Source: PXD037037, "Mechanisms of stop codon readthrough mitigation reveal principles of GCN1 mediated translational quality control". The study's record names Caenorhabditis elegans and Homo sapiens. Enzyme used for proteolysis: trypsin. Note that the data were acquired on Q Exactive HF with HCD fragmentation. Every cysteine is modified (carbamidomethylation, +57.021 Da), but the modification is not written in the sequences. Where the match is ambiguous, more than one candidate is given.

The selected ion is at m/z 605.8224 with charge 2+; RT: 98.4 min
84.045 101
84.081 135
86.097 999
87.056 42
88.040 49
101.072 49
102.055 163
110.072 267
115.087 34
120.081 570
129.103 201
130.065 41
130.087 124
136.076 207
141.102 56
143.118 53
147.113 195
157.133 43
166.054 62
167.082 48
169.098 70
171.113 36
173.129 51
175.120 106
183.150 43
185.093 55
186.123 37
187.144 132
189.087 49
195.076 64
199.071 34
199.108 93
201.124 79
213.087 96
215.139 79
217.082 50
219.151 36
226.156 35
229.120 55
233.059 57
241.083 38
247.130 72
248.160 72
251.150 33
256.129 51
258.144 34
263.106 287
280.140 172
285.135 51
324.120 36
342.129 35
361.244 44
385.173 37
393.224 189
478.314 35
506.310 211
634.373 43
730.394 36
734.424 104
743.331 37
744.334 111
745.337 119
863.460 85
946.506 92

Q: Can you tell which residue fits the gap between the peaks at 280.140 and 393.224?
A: Gap: 113.084 | Match: leucine or isoleucine (L/I) | Residue mass: 113.084

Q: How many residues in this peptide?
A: It contains 11 residues.

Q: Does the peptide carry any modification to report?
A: No reportable modification.

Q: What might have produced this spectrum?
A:
1. AAHLLVEETLD (confidence 0.99)

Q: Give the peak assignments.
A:
| m/z | ion |
|---|---|
| 84.045 | immonium E-H2O |
| 86.097 | immonium L/I |
| 88.040 | immonium D |
| 102.055 | immonium E |
| 110.072 | immonium H |
| 115.087 | a2 |
| 229.120 | y2-H2O |
| 247.130 | y2 |
| 280.140 | b3 |
| 393.224 | b4 |
| 478.314 | a5 |
| 506.310 | b5 |
| 734.424 | b7 |
| 863.460 | b8 |
| 946.506 | b9-H2O |

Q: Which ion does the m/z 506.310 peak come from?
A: Peak at m/z 506.310, assigned b5: the first 5 residues (AAHLL), charge 1+.

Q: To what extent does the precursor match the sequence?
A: Calculated m/z: 605.8193; error: +5.1 ppm.